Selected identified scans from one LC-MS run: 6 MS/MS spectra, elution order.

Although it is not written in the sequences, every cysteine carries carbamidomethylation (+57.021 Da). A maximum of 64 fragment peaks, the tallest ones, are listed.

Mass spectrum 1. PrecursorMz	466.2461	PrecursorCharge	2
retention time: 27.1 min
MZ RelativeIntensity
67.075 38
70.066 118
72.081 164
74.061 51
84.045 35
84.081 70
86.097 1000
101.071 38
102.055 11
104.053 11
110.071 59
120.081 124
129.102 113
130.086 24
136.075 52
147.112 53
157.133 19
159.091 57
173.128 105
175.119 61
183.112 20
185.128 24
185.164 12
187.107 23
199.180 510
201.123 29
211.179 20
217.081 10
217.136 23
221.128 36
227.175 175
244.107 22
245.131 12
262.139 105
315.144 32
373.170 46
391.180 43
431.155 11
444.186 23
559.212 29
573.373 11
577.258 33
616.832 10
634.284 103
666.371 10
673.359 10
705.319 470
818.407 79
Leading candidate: LLAGWEDK (99%)
Mods: none | Cleavages seen: 7 of 7 | Neutral mass: 930.478 Da
Fragment annotation:
147.112 → y1
262.139 → y2
391.180 → y3
577.258 → y4
634.284 → y5
705.319 → y6
818.407 → y7
227.175 → b2
129.102 → y1-H2O
130.086 → y1-NH3
373.170 → y3-H2O
199.180 → a2
157.133 → int LA-CO
185.128 → int LA
244.107 → int GW
315.144 → int AGW
431.155 → int WED
444.186 → int AGWE
84.045 → imm(E-H2O)
84.081 → imm(K-NH3)
86.097 → imm(L/I)
102.055 → imm(E)
159.091 → imm(W)

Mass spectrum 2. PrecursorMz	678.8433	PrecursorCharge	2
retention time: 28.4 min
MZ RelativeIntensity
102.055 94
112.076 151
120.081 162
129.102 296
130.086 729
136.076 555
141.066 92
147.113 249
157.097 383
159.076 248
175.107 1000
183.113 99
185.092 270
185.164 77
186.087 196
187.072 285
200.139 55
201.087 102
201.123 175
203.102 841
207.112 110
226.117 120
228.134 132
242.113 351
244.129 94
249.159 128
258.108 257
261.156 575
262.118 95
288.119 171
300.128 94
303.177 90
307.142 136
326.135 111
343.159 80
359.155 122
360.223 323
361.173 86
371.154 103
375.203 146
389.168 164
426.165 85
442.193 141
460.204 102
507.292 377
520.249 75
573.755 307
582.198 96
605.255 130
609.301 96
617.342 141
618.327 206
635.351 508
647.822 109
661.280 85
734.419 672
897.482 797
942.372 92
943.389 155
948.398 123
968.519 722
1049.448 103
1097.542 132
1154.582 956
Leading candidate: TTGEAYVQFVNK (99%)
Mods: none | Cleavages seen: 9 of 11 | Neutral mass: 1355.672 Da
Fragment annotation:
147.113 → y1
261.156 → y2
360.223 → y3
507.292 → y4
635.351 → y5
734.419 → y6
897.482 → y7
968.519 → y8
1154.582 → y10
203.102 → b2
389.168 → b4
460.204 → b5
129.102 → y1-H2O
130.086 → y1-NH3
244.129 → y2-NH3
618.327 → y5-NH3
185.092 → b2-H2O
242.113 → b3-H2O
371.154 → b4-H2O
442.193 → b5-H2O
605.255 → b6-H2O
175.107 → a2
361.173 → a4
141.066 → int TG-H2O
159.076 → int TG
187.072 → int GE
200.139 → int VQ-CO
201.087 → int EA
228.134 → int VQ
258.108 → int GEA
288.119 → int TGE
359.155 → int TGEA
375.203 → int VQF
102.055 → imm(E)
120.081 → imm(F)
136.076 → imm(Y)

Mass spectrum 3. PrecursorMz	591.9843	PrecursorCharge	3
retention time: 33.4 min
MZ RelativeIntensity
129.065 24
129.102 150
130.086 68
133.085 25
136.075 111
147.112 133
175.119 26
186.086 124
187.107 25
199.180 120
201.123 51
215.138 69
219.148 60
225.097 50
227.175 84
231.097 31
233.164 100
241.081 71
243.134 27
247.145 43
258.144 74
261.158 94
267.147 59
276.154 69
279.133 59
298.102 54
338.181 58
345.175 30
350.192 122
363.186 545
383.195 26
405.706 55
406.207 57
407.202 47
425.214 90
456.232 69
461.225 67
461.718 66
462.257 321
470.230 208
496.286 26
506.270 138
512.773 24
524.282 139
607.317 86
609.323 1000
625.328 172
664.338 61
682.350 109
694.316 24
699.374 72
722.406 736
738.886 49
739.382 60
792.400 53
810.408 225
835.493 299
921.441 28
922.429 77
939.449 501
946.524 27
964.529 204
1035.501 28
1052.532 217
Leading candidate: LSHSVTGQELIFVSEK (99%)
Mods: none | Cleavages seen: 14 of 15 | Neutral mass: 1772.931 Da
Fragment annotation:
147.112 → y1
276.154 → y2
363.186 → y3
462.257 → y4
609.323 → y5
722.406 → y6
835.493 → y7
964.529 → y8
201.123 → b2
338.181 → b3
425.214 → b4
524.282 → b5
625.328 → b6
682.350 → b7
810.408 → b8
405.706 → b8++
939.449 → b9
470.230 → b9++
1052.532 → b10
129.102 → y1-H2O
130.086 → y1-NH3
258.144 → y2-H2O
345.175 → y3-H2O
946.524 → y8-H2O
407.202 → b4-H2O
506.270 → b5-H2O
607.317 → b6-H2O
664.338 → b7-H2O
792.400 → b8-H2O
921.441 → b9-H2O
922.429 → b9-NH3
461.225 → b9-H2O++
461.718 → b9-NH3++
1035.501 → b10-NH3
496.286 → a5
186.086 → int GQ
187.107 → int SV
199.180 → int LI-CO
215.138 → int EL-CO
219.148 → int FV-CO
225.097 → int SH
227.175 → int LI
233.164 → int IF-CO
243.134 → int EL
247.145 → int FV
261.158 → int IF
406.207 → b8++ 13C

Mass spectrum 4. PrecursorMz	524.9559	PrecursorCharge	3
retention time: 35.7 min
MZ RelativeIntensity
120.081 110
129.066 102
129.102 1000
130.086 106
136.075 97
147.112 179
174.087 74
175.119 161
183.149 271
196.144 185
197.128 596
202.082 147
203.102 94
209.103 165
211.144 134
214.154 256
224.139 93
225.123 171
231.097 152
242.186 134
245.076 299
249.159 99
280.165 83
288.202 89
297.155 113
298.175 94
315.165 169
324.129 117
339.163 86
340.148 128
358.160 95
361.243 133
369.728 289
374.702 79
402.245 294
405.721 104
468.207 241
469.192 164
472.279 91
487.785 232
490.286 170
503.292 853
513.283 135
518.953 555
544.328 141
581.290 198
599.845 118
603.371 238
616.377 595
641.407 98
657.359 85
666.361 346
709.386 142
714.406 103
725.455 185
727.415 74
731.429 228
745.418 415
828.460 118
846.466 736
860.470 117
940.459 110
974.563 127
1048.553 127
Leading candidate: QLDELKTELTNLR (99%)
Mods: none | Cleavages seen: 10 of 12 | Neutral mass: 1571.846 Da
Fragment annotation:
175.119 → y1
288.202 → y2
402.245 → y3
503.292 → y4
616.377 → y5
745.418 → y6
846.466 → y7
974.563 → y8
487.785 → y8++
544.328 → y9++
666.361 → y11++
727.415 → y6-H2O
599.845 → y10-H2O++
657.359 → y11-H2O++
224.139 → b2-H2O
225.123 → b2-NH3
339.163 → b3-H2O
340.148 → b3-NH3
468.207 → b4-H2O
469.192 → b4-NH3
581.290 → b5-H2O
709.386 → b6-H2O
405.721 → b7-H2O++
940.459 → b8-NH3
214.154 → a2
518.953 → prec-H2O+++
203.102 → int TE-CO
231.097 → int TE
242.186 → int LK
245.076 → int DE
358.160 → int LDE
472.279 → int ELKT

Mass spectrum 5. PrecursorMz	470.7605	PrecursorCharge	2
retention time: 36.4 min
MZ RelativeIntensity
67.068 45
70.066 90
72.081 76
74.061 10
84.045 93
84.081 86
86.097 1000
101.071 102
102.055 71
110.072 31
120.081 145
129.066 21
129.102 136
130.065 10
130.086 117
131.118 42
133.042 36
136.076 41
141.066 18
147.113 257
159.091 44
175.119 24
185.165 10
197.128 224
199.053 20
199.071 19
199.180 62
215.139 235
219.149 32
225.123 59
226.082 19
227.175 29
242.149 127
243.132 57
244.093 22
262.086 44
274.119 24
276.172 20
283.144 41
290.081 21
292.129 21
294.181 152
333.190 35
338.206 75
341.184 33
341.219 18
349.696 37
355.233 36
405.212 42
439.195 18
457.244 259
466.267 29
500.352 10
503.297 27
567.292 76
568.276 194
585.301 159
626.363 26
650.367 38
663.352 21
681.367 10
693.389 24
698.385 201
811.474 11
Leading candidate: ELLQYFK (99%)
Mods: none | Cleavages seen: 6 of 6 | Neutral mass: 939.506 Da
Fragment annotation:
147.113 → y1
294.181 → y2
457.244 → y3
585.301 → y4
698.385 → y5
349.696 → y5++
811.474 → y6
243.132 → b2
129.102 → y1-H2O
130.086 → y1-NH3
276.172 → y2-H2O
567.292 → y4-H2O
568.276 → y4-NH3
341.184 → y5-NH3++
225.123 → b2-H2O
338.206 → b3-H2O
466.267 → b4-H2O
102.055 → a1
215.139 → a2
199.180 → int LL-CO
227.175 → int LL
242.149 → int LQ
292.129 → int QY
355.233 → int LLQ
405.212 → int LQY
439.195 → int QYF
84.045 → imm(E-H2O)
84.081 → imm(K-NH3)
86.097 → imm(L/I)
101.071 → imm(Q)
120.081 → imm(F)
136.076 → imm(Y)

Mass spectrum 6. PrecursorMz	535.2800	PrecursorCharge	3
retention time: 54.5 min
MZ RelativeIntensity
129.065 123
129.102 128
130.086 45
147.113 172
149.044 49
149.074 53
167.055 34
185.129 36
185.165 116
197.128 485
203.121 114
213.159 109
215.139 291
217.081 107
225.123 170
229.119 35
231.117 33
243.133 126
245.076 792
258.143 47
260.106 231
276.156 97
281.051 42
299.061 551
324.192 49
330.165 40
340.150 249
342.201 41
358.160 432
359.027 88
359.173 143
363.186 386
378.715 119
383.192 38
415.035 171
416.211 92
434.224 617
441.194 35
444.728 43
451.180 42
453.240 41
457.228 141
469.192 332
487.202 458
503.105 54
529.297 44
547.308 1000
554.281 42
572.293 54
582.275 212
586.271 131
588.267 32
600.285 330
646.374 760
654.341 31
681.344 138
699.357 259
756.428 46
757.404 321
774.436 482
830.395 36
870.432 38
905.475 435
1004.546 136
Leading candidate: EIDEIVMQVLASEK (99%)
Mods: none | Cleavages seen: 12 of 13 | Neutral mass: 1602.818 Da
Fragment annotation:
147.113 → y1
276.156 → y2
363.186 → y3
434.224 → y4
547.308 → y5
646.374 → y6
774.436 → y7
905.475 → y8
453.240 → y8++
1004.546 → y9
243.133 → b2
358.160 → b3
487.202 → b4
600.285 → b5
699.357 → b6
830.395 → b7
129.102 → y1-H2O
130.086 → y1-NH3
258.143 → y2-H2O
416.211 → y4-H2O
529.297 → y5-H2O
756.428 → y7-H2O
757.404 → y7-NH3
378.715 → y7-H2O++
444.728 → y8-NH3++
225.123 → b2-H2O
340.150 → b3-H2O
469.192 → b4-H2O
582.275 → b5-H2O
215.139 → a2
330.165 → a3
572.293 → a5
185.129 → int LA
185.165 → int IV-CO
203.121 → int VM-CO
213.159 → int IV
217.081 → int SE
229.119 → int ID
231.117 → int VM
245.076 → int DE
260.106 → int MQ
324.192 → int EIV-H2O
342.201 → int EIV
359.173 → int VMQ
457.228 → int DEIV

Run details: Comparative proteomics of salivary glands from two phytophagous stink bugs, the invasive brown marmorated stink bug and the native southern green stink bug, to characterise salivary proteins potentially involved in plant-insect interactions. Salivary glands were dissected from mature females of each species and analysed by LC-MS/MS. The sample: material: salivary glands (mature females); extract: soluble protein, trypsin digest. Enzymatic digestion was performed using trypsin. The mass spectrometer was Q Exactive Plus.